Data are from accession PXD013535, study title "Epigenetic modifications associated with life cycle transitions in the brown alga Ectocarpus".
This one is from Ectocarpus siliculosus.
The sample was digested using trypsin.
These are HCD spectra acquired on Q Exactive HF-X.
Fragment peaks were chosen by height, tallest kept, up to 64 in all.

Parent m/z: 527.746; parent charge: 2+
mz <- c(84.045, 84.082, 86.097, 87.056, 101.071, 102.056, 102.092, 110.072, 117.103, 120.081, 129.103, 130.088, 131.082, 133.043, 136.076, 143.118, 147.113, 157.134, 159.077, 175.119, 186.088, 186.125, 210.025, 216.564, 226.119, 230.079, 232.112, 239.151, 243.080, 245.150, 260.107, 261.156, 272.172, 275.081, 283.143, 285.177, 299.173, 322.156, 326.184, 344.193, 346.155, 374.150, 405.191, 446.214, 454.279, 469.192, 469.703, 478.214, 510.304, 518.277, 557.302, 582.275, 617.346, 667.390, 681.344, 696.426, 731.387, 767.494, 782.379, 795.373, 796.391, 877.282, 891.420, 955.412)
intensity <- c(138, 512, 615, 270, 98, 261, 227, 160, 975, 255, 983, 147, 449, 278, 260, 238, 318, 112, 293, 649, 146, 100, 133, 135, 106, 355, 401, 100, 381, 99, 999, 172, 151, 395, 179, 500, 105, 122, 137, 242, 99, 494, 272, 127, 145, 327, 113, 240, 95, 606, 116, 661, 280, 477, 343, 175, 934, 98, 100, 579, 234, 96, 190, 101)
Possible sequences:
1. VC[Carbamidomethyl]NVLM[Oxidation]M[Oxidation]R (firm, 99%)
PTMs: carbamidomethylation on C2, oxidation on M6 and oxidation on M7; Molecular formula: C41H75N13O13S3; Theoretical neutral mass: 1053.4769 Da; Intensity explained: 43%; Bond coverage: 7 of 7; Protein: protochlorophyllide reductase (POR, D8LBZ8); Stretches of unproven order: none
Assigned peaks:
m/z 86.097: imm(L/I)
m/z 87.056: imm(N)
m/z 133.043: imm(C(cam))
m/z 175.119: y(1)
m/z 232.112: a(2)
m/z 260.107: b(2)
m/z 322.156: y(2)
m/z 346.155: a(3)
m/z 374.150: b(3)
m/z 405.191: y(3)-CH4SO
m/z 446.214: y(7)-CH4SO^2
m/z 469.192: y(3)
m/z 469.703: y(7)-NH3^2
m/z 478.214: y(7)^2
m/z 518.277: y(4)-CH4SO
m/z 582.275: y(4)
m/z 617.346: y(5)-CH4SO
m/z 681.344: y(5)
m/z 731.387: y(6)-CH4SO
m/z 891.420: y(7)-CH4SO
m/z 955.412: y(7)